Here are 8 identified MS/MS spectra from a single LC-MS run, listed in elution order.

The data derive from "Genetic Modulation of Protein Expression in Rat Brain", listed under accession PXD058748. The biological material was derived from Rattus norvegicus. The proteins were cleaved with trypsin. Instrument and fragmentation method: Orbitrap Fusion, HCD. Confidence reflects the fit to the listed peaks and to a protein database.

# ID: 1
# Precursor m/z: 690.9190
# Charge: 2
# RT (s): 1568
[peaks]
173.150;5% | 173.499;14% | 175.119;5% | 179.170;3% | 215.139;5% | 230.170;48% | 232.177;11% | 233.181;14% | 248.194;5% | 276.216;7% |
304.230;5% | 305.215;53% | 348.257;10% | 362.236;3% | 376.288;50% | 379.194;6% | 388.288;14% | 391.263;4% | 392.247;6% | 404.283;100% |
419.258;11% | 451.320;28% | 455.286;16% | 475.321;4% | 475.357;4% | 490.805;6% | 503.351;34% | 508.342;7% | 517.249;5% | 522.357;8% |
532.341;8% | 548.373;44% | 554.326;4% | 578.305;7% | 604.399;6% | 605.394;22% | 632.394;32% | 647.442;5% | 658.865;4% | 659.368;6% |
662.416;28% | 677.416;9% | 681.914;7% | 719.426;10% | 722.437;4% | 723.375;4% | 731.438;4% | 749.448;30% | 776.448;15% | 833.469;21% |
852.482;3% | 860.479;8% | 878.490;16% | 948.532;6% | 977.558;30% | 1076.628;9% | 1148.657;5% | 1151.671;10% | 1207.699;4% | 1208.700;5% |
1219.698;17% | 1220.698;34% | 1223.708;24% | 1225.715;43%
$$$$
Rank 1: (tmtpro)-VVESGGPK(tmtpro)
Conf.: 0.99
Other candidates: -
Peak identities: 305.215 intact tag; 376.288 a1; 404.283 b1; 451.320 y1; 475.357 a2; 503.351 b2; 548.373 y2; 604.399 a3; 605.394 y3; 632.394 b3; 662.416 y4; 681.914 precursor-H2O^2; 719.426 b4; 731.438 y5-H2O; 749.448 y5; 776.448 b5; 833.469 b6; 860.479 y6-H2O; 878.490 y6; 977.558 y7

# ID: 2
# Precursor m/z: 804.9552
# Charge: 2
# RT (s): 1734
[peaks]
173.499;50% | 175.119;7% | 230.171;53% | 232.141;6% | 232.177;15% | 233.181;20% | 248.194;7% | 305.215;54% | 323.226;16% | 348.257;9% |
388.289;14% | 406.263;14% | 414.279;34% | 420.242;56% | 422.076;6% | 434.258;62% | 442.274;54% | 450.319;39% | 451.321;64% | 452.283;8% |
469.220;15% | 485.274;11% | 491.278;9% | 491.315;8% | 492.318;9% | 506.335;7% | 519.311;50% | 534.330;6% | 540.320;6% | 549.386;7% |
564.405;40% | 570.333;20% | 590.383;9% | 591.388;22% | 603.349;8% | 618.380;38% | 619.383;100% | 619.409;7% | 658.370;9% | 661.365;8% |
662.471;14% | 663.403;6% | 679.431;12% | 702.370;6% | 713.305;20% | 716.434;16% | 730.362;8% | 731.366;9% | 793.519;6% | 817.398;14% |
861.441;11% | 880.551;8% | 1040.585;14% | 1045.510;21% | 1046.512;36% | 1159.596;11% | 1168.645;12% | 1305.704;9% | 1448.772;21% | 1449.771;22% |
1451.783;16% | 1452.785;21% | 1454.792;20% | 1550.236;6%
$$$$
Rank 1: (tmtpro)-HQC(cam)SIDLK(tmtpro)
Conf.: 0.99
Other candidates: -
Peak identities: 305.215 intact tag; 414.279 a1; 442.274 b1; 451.321 y1; 564.405 y2; 570.333 b2; 679.431 y3; 702.370 a3; 730.362 b3; 817.398 b4; 1045.510 b6

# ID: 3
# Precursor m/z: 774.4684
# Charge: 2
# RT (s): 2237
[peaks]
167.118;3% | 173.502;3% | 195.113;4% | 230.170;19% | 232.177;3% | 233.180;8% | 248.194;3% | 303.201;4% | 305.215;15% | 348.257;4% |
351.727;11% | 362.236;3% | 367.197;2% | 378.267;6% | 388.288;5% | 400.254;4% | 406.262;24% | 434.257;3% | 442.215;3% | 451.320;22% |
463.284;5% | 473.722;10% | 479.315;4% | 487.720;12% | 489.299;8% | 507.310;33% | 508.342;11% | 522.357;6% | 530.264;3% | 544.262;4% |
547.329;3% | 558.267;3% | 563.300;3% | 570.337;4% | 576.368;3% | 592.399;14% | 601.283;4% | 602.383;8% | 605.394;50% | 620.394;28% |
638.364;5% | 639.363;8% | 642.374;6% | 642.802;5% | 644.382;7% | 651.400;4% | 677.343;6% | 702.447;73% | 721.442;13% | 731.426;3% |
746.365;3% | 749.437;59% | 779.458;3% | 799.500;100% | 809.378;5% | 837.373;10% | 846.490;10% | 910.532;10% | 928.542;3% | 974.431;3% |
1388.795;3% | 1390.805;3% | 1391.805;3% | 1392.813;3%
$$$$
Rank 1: (tmtpro)-TTIEPPPGK(tmtpro)
Conf.: 0.99
Other candidates: -
Peak identities: 167.118 int PP-CO; 195.113 int PP; 305.215 intact tag; 351.727 y4^2; 378.267 a1; 400.254 y5^2; 406.262 b1; 451.320 y1; 479.315 a2; 489.299 b2-H2O; 507.310 b2; 508.342 y2; 592.399 a3; 602.383 b3-H2O; 605.394 y3; 620.394 b3; 702.447 y4; 721.442 a4; 731.426 b4-H2O; 749.437 b4; 799.500 y5; 846.490 b5; 910.532 y6-H2O; 928.542 y6
Likely co-fragmented peptide: (tmtpro)-EENC(cam)HLNTELQEAK(tmtpro) (3+, m/z 775.07): 522.357 y2; 563.300 b2; 651.400 y3; 677.343 b3; 779.458 y4; 837.373 b4; 974.431 b5

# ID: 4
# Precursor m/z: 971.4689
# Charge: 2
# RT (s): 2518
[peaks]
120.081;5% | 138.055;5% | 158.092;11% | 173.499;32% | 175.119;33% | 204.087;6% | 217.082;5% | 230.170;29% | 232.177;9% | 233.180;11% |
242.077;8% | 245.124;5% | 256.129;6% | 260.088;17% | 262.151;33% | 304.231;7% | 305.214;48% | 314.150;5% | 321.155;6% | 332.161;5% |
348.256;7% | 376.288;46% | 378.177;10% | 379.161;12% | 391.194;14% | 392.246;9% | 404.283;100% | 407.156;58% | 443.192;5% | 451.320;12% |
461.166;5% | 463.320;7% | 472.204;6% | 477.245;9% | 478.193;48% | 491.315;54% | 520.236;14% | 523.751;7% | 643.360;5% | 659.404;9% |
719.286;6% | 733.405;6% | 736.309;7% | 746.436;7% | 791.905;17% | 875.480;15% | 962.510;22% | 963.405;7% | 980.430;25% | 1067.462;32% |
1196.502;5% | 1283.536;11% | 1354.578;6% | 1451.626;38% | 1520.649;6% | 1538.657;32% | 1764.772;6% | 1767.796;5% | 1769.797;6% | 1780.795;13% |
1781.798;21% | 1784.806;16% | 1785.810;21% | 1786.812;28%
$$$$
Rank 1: (tmtpro)-VSPASESPFSEEESR
Conf.: 0.99
Other candidates: -
Peak identities: 120.081 immonium F; 158.092 y1-NH3; 175.119 y1; 217.082 int SE; 245.124 y2-NH3; 256.129 int SPA; 262.151 y2; 305.214 intact tag; 314.150 int SPF-H2O; 332.161 int SPF; 376.288 a1; 391.194 y3; 404.283 b1; 463.320 a2; 472.204 int PASES; 491.315 b2; 520.236 y4; 659.404 b4; 719.286 y6-NH3; 736.309 y6; 746.436 b5; 875.480 b6; 962.510 b7; 963.405 y8-NH3; 980.430 y8; 1067.462 y9; 1196.502 y10; 1283.536 y11; 1354.578 y12; 1451.626 y13; 1520.649 y14-H2O; 1538.657 y14

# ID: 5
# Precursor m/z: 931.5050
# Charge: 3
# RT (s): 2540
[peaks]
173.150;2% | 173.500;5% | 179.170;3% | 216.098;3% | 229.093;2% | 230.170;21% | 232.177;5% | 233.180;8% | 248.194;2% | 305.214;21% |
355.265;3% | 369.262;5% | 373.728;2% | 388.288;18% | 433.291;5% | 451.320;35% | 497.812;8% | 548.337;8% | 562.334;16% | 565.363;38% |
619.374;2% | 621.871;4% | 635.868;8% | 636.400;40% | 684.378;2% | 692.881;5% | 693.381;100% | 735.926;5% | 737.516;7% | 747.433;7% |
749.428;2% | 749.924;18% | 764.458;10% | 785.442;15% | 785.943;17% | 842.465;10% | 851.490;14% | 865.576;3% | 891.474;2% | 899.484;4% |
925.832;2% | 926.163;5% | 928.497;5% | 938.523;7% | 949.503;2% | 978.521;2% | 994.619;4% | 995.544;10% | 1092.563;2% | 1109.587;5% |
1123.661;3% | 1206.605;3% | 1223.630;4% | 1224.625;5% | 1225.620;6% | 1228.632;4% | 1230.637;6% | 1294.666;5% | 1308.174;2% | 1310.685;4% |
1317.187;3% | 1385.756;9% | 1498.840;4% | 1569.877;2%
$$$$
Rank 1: (tmtpro)-K(tmtpro)QEEFDIANNGSSQANK(tmtpro)
Conf.: 0.99
Other candidates: -
Peak identities: 216.098 int SQ; 229.093 int NN; 305.214 intact tag; 369.262 b1^2; 433.291 b2^2; 451.320 y1; 497.812 b3^2; 548.337 y2-NH3; 562.334 b4^2; 565.363 y2; 619.374 y3-NH3; 635.868 b5^2; 636.400 y3; 684.378 b6-H2O^2; 693.381 b6^2; 737.516 b1; 747.433 y4-NH3; 749.924 b7^2; 764.458 y4; 785.442 b8^2; 785.943 b8^2 13C; 842.465 b9^2; 851.490 y5; 865.576 b2; 899.484 b10^2; 925.832 precursor-NH3^3; 926.163 precursor-NH3^3 13C; 938.523 y6; 978.521 y7-NH3; 994.619 b3; 995.544 y7; 1092.563 y8-NH3; 1109.587 y8; 1123.661 b4; 1206.605 y9-NH3; 1223.630 y9; 1224.625 y9 13C; 1225.620 y9 13C2; 1294.666 y10; 1385.756 b6; 1498.840 b7; 1569.877 b8

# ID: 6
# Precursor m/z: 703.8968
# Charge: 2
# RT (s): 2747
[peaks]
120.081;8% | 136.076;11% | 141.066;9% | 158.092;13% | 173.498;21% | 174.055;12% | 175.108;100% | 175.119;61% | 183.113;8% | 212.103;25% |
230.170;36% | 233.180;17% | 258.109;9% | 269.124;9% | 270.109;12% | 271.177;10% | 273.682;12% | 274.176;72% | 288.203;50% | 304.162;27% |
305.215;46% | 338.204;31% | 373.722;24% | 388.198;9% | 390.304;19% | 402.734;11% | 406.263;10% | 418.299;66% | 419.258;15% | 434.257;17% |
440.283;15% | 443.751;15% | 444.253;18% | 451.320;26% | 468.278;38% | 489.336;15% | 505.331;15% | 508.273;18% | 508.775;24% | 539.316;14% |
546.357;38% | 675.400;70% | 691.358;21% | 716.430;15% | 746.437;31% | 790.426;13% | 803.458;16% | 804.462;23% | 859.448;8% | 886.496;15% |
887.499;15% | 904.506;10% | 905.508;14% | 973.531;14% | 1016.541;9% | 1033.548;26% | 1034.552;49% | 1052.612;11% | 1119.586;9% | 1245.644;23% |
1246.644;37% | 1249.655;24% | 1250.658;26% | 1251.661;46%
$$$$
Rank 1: (tmtpro)-EQEVSLELR
Conf.: 0.98
Other candidates: -
Peak identities: 158.092 y1-NH3; 175.119 y1; 271.177 y2-NH3; 288.203 y2; 305.215 intact tag; 406.263 a1; 434.257 b1; 691.358 b3; 716.430 y6; 790.426 b4; 859.448 b5-H2O; 973.531 y8; 1119.586 b7

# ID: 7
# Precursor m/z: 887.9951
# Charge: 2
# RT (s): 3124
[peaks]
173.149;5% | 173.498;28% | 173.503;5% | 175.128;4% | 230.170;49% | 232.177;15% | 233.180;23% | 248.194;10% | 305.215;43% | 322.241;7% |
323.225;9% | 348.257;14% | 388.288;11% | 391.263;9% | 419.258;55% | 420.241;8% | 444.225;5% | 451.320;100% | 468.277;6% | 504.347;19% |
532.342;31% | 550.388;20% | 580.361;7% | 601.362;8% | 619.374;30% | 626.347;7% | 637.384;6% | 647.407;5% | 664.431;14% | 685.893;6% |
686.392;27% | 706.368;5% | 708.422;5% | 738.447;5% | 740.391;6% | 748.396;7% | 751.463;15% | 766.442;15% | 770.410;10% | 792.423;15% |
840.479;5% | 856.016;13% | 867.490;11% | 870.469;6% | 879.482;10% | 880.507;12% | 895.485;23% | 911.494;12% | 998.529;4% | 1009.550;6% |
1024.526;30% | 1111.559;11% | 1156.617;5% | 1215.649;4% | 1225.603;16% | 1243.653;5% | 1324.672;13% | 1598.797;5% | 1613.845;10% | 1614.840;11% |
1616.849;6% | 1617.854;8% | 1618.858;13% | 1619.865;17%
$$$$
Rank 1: (tmtpro)-NLSFEESNVK(tmtpro)
Conf.: 0.99
Other candidates: -
Peak identities: 305.215 intact tag; 391.263 a1; 419.258 b1; 451.320 y1; 504.347 a2; 532.342 b2; 550.388 y2; 601.362 b3-H2O; 619.374 b3; 647.407 y3-NH3; 664.431 y3; 738.447 a4; 751.463 y4; 766.442 b4; 867.490 a5; 879.482 precursor-NH3^2; 880.507 y5; 895.485 b5; 1009.550 y6; 1024.526 b6; 1111.559 b7; 1156.617 y7; 1225.603 b8; 1243.653 y8; 1324.672 b9

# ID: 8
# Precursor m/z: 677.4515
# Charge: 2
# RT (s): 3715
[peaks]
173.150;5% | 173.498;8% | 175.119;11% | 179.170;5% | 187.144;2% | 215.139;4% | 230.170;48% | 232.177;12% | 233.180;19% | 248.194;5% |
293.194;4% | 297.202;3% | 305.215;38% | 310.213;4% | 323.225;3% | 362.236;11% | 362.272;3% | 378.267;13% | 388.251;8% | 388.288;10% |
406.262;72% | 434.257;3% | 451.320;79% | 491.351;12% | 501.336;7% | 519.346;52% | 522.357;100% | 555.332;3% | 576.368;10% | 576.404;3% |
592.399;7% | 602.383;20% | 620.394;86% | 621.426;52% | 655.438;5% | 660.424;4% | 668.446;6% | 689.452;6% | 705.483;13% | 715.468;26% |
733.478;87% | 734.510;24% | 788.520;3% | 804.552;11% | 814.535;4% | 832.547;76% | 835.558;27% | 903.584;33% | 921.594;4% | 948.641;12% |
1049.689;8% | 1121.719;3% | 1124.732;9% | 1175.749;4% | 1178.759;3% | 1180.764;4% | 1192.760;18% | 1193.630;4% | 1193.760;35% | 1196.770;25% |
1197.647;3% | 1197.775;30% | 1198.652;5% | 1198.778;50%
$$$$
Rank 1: (tmtpro)-TLTLVAK(tmtpro)
Conf.: 0.99
Other candidates: -
Peak identities: 187.144 int LT-CO; 215.139 int LT; 305.215 intact tag; 378.267 a1; 406.262 b1; 451.320 y1; 491.351 a2; 501.336 b2-H2O; 519.346 b2; 522.357 y2; 592.399 a3; 602.383 b3-H2O; 620.394 b3; 621.426 y3; 668.446 precursor-H2O^2; 705.483 a4; 715.468 b4-H2O; 733.478 b4; 734.510 y4; 804.552 a5; 814.535 b5-H2O; 832.547 b5; 835.558 y5; 903.584 b6; 948.641 y6